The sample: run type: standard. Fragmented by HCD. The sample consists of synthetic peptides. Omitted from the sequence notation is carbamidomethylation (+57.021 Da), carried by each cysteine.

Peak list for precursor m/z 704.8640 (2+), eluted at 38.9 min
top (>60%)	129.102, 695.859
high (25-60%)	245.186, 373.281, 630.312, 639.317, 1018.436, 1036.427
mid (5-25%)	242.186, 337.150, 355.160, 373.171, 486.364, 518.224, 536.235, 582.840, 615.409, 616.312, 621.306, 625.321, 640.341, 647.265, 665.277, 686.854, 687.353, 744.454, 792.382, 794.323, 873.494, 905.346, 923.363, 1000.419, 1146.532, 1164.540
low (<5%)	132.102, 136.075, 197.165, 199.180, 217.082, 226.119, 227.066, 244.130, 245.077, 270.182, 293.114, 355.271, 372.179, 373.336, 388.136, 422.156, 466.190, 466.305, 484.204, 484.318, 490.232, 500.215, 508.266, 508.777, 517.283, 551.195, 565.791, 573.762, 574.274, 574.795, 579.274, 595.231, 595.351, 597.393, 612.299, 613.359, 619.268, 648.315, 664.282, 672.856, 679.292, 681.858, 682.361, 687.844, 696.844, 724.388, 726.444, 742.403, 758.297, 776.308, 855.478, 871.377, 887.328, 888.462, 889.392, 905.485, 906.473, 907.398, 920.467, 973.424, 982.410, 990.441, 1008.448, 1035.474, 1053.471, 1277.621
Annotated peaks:
y1 +L 132.10
y2 +L 245.19
y3 +K 373.28
y4 +I 486.36
y5 +E 615.41
y6 +E 744.45
y7 +E 873.49
y10++ +DKY 640.34
b2 +ED 245.08
b3 +K 373.17
b4 +Y 536.24
b5 +E 665.28
b6 +E 794.32
b7 +E 923.36
b9 +IK 1164.54
b10 +L 1277.62
b10++ 639.32
y3-H2O 355.27
y5-H2O 597.39
y6-H2O 726.44
y7-H2O 855.48
b2-H2O 227.07
b3-H2O 355.16
b4-H2O 518.22
b5-H2O 647.27
b6-H2O 776.31
b7-H2O 905.35
b8-H2O 1018.44
b9-H2O 1146.53
b10-H2O++ 630.31
a2 217.08
parent-H2O++ 695.86
internal IK 242.19
internal DK 244.13
internal YE 293.11
internal EEI 372.18
internal EEE 388.14
internal YEE 422.16
internal YEEE 551.20
imm Y 136.08
Top candidate: EDKYEEEIKLL
Confidence in the match: 0.99
Molecular formula: C63H101N13O23; Calculated monoisotopic mass: 1407.7133 Da; Matched intensity: 61%; Backbone bonds with an ion: 10 of 10; Observed mass: 1407.713 Da; Residues whose order the peaks leave open: none